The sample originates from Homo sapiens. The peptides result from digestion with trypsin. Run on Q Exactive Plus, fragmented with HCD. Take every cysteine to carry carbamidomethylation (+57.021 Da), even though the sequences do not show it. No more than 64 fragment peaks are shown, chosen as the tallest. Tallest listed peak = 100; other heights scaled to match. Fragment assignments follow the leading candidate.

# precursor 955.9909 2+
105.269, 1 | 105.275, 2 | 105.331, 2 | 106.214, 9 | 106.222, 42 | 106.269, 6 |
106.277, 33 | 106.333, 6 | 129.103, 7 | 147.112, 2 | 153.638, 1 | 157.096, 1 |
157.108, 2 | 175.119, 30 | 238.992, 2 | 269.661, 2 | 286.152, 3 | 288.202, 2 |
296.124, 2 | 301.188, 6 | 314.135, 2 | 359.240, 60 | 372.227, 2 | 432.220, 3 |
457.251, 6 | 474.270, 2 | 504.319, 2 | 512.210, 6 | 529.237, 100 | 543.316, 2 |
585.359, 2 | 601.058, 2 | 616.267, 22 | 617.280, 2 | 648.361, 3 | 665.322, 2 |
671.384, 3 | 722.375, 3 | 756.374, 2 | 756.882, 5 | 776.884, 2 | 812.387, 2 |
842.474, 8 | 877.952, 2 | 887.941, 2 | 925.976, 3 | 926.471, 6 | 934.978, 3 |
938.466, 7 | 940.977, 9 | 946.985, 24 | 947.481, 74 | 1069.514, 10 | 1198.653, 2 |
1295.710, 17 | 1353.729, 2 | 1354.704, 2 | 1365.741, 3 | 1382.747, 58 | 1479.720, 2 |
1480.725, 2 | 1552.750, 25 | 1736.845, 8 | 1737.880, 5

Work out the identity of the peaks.
y(1) +R (175.119), y(2) +I (288.202), y(3) +A (359.240), y(4) +D (474.270), y(8) (842.474), y(11) +PMK (1198.653), y(12) +P (1295.710), y(12)++ (648.361), y(13) +S (1382.747), y(16)++ +EQD (877.952), b(2) +RE (286.152), b(4) +QD (529.237), b(5) +S (616.267), b(9) (1069.514), b(14) (1552.750), b(14)++ (776.884), b(15)++ +A (812.387), b(16) +I (1736.845), y(1)-H2O (157.108), y(13)-NH3 (1365.741), y(14)-NH3 (1480.725), y(16)-NH3 (1737.880), b(4)-NH3 (512.210), precursor-H2O++ (946.985), precursor-NH3++ (947.481)

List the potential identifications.
REQDSPPMKPSALDAIR
Posterior probability: 98%